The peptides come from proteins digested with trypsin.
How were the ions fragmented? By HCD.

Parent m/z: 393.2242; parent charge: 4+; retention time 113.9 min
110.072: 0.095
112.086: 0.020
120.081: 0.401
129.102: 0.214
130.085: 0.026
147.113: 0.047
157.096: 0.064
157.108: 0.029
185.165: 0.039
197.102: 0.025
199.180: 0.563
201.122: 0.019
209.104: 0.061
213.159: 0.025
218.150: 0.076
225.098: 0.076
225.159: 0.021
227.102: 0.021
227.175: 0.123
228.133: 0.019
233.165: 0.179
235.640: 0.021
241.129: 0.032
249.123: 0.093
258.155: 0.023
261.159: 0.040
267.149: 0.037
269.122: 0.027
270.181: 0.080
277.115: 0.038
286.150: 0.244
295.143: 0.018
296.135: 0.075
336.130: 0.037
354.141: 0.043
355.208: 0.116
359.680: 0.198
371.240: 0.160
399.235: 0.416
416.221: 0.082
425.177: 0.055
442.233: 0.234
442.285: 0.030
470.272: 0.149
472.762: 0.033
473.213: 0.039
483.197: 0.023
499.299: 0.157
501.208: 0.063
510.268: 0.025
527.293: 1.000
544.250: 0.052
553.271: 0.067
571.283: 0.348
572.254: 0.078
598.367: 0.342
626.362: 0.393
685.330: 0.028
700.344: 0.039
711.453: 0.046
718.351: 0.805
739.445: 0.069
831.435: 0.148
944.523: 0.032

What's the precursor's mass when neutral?
Result 1568.868 Da; calc: (m/z − 1.00728) × 4.

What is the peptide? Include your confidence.
RELAGVLIFESHAK (99%)

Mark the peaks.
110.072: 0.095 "imm(H)"
112.086: 0.020 "imm(R-NH3)"
120.081: 0.401 "imm(F)"
129.102: 0.214 "y1-H2O+"
130.085: 0.026 "y1-NH3+"
147.113: 0.047 "y1+"
157.096: 0.064 "internal-GV"
157.108: 0.029 "none"
185.165: 0.039 "internal-VL-CO"
197.102: 0.025 "internal-SH-CO"
199.180: 0.563 "internal-LI-CO"
201.122: 0.019 "y2-NH3+"
209.104: 0.061 "internal-HA"
213.159: 0.025 "internal-VL"
218.150: 0.076 "y2+"
225.098: 0.076 "internal-SH"
225.159: 0.021 "none"
227.102: 0.021 "none"
227.175: 0.123 "internal-LI"
228.133: 0.019 "internal-AGV"
233.165: 0.179 "internal-IF-CO"
235.640: 0.021 "b4++"
241.129: 0.032 "none"
249.123: 0.093 "none"
258.155: 0.023 "a2+"
261.159: 0.040 "internal-IF"
267.149: 0.037 "none"
269.122: 0.027 "b2-NH3+"
270.181: 0.080 "internal-GVL"
277.115: 0.038 "none"
286.150: 0.244 "b2+"
295.143: 0.018 "none"
296.135: 0.075 "internal-SHA"
336.130: 0.037 "internal-ESH-H2O"
354.141: 0.043 "internal-ESH"
355.208: 0.116 "y3+"
359.680: 0.198 "y6++"
371.240: 0.160 "a3+"
399.235: 0.416 "b3+"
416.221: 0.082 "y7++"
425.177: 0.055 "internal-ESHA"
442.233: 0.234 "none"
442.285: 0.030 "none"
470.272: 0.149 "b4+"
472.762: 0.033 "y8++"
473.213: 0.039 "none"
483.197: 0.023 "none"
499.299: 0.157 "a5+"
501.208: 0.063 "internal-FESH"
510.268: 0.025 "b5-NH3+"
527.293: 1.000 "b5+"
544.250: 0.052 "none"
553.271: 0.067 "y5-H2O+"
571.283: 0.348 "y5+"
572.254: 0.078 "none"
598.367: 0.342 "a6+"
626.362: 0.393 "b6+"
685.330: 0.028 "none"
700.344: 0.039 "y6-H2O+"
711.453: 0.046 "a7+"
718.351: 0.805 "y6+"
739.445: 0.069 "b7+"
831.435: 0.148 "y7+"
944.523: 0.032 "y8+"

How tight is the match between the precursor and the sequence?
Referenced to the computed m/z of 393.2241, the error is +0.1 ppm.

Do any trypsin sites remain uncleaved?
1 in total, after R1.

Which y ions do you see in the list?
y1, y2, y3, y5, y6, y7 and y8.